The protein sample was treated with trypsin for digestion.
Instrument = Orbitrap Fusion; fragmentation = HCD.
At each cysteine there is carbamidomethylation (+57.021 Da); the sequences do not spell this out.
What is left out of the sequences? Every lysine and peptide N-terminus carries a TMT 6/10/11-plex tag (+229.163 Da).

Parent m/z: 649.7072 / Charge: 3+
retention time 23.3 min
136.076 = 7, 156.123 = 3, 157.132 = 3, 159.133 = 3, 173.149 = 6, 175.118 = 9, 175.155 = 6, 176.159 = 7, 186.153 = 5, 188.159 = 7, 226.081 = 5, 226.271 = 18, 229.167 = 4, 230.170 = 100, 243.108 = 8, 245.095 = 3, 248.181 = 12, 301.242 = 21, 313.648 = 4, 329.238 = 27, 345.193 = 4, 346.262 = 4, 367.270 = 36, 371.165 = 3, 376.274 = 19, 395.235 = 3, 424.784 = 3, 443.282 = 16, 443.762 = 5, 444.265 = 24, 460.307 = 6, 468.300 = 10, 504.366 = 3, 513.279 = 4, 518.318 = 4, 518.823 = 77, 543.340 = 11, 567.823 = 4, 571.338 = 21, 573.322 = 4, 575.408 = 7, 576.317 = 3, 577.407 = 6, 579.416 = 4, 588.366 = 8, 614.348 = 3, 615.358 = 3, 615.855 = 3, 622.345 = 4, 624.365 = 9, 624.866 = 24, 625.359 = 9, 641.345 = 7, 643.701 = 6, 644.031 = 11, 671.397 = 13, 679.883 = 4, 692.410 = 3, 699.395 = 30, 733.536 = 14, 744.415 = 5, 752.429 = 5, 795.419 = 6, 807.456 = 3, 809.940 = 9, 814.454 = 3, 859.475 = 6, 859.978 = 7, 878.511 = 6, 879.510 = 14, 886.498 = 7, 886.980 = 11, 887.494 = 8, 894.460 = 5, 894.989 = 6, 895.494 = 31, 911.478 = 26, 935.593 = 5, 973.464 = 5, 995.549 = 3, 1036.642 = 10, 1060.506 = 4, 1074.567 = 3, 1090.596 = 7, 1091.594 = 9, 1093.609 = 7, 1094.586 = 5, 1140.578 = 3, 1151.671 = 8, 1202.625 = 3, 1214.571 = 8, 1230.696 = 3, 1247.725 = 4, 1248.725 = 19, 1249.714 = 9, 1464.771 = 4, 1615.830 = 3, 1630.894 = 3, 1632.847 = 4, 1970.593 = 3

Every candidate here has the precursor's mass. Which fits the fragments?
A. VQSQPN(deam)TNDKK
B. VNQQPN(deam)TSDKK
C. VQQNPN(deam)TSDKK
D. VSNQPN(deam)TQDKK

B, VNQQPN(deam)TSDKK. How many b and y ions match? 7 for A, 18 for B, 16 for C and 7 for D.

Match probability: 0.99
Peaks accounted for:
y1: 376.274
y2: 733.536
y2++: 367.270
y3++: 424.784
y4: 935.593
y4++: 468.300
y5: 1036.642
y5++: 518.823
y6: 1151.671
y7: 1248.725
y7++: 624.866
y10++: 809.940
b1: 329.238
b2: 443.282
b3: 571.338
b4: 699.395
b6: 911.478
b9: 1214.571
y6-NH3++: 567.823
y7-H2O: 1230.696
y7-H2O++: 615.855
y8-H2O++: 679.883
y9-NH3++: 744.415
b6-NH3: 894.460
a1: 301.242
a3: 543.340
p-H2O+++: 643.701
p-NH3+++: 644.031
internal-NQ: 243.108
internal-NQQ: 371.165
whole tag: 230.170